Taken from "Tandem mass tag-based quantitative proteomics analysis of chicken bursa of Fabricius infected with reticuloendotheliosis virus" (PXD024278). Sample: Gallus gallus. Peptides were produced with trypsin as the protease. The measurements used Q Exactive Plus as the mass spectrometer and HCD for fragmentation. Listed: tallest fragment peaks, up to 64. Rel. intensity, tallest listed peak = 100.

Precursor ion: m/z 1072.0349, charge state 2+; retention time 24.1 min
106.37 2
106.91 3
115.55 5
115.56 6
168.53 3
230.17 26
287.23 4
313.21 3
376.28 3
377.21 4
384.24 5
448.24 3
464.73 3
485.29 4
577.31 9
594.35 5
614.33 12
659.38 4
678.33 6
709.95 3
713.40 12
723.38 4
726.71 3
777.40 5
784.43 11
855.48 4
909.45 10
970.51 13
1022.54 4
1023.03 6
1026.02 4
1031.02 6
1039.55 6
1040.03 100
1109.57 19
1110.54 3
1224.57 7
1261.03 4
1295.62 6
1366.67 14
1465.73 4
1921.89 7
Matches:
1. [TMT6plex]-M[Oxidation]ATEVAADSLGEEW[Dioxidation]K[TMT6plex] [fairly high, 90%]
Mods: a TMT 6/10/11-plex tag on the N-terminus, oxidation on M1, dioxidation on W14 and a TMT 6/10/11-plex tag on K15
Formula: C86[13C]8H149N19[15N]2O33S
Monoisotopic mass: 2142.0556 Da
Precursor mass error: -0.2 ppm
Share of listed intensity explained: 80%
Backbone bonds with an ion: 12 of 14
Precursor neutral mass: 2142.055 Da
Stretches of unproven order: T3-E4, G11-E12
Annotation:
106.37 2 ?
106.91 3 ?
115.55 5 ?
115.56 6 ?
168.53 3 ?
230.17 26 tag ion
287.23 4 ?
313.21 3 ?
376.28 3 y1
377.21 4 b1
384.24 5 b2-CH4SO
448.24 3 b2
464.73 3 ?
485.29 4 b3-CH4SO
577.31 9 y2-NH3
594.35 5 y2
614.33 12 b4-CH4SO
659.38 4 ?
678.33 6 b4
709.95 3 ?
713.40 12 b5-CH4SO
723.38 4 y3
726.71 3 ?
777.40 5 b5
784.43 11 b6-CH4SO
855.48 4 b7-CH4SO
909.45 10 y5
970.51 13 b8-CH4SO
1022.54 4 y6
1023.03 6 ?
1026.02 4 ?
1031.02 6 ?
1039.55 6 ?
1040.03 100 parent-CH4SO^2+
1109.57 19 y7
1110.54 3 ?
1224.57 7 y8
1261.03 4 ?
1295.62 6 y9
1366.67 14 y10
1465.73 4 y11
1921.89 7 ?